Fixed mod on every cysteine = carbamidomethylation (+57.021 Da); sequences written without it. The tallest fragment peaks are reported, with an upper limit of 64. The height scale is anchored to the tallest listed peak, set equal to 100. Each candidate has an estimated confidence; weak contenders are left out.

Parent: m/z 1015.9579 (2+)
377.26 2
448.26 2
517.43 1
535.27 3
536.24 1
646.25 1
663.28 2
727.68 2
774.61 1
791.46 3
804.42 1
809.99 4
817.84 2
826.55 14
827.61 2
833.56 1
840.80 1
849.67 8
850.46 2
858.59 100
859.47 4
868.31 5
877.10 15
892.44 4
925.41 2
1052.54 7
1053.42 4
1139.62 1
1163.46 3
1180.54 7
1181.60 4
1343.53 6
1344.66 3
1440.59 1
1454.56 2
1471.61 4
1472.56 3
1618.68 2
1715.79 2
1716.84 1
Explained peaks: 377.26 y3 +TEK, 448.26 y4 +A, 535.27 y5 +S, 663.28 y6 +Q, 791.46 y7 +Q, 892.44 y8 +T, 1052.54 y9 +C, 1180.54 y10 +Q, 1343.53 y11 +Y, 1471.61 y12 +Q, 809.99 y13^2 +M(+15.99), 858.59 y14^2 +P, 1163.46 y10-NH3, 536.24 y5 M+1, 1053.42 y9 M+1, 1181.60 y10 M+1, 1344.66 y11 M+1, 1472.56 y12 M+1
Likeliest peptide: TLTPM(+15.99)QYQCTQQSATEK
P(correct): 0.99
Runners-up: none close
Monoisotopic mass: 2029.9085 Da
Precursor mass error: -3.6 ppm
Intensity explained: 70%
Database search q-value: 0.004
Protein's organism: Bdellovibrio bacteriovorus
Residues whose order the peaks leave open: T1-T3, T15-K17

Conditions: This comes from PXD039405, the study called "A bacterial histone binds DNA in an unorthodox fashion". Whole cell extracts or sucrose-gradient fractions digested with LysC/trypsin (iST PreOmics kit); nano-LC C18 with DMSO/formic acid gradients; data-dependent positive mode on Q Exactive (HCD) or LTQ Orbitrap Velos (CID); MaxQuant label-free quantification. Proteolysis was carried out with trypsin. Fragment ions were generated by CID. Fragments were measured at unit resolution, so match them within 0.5 m/z.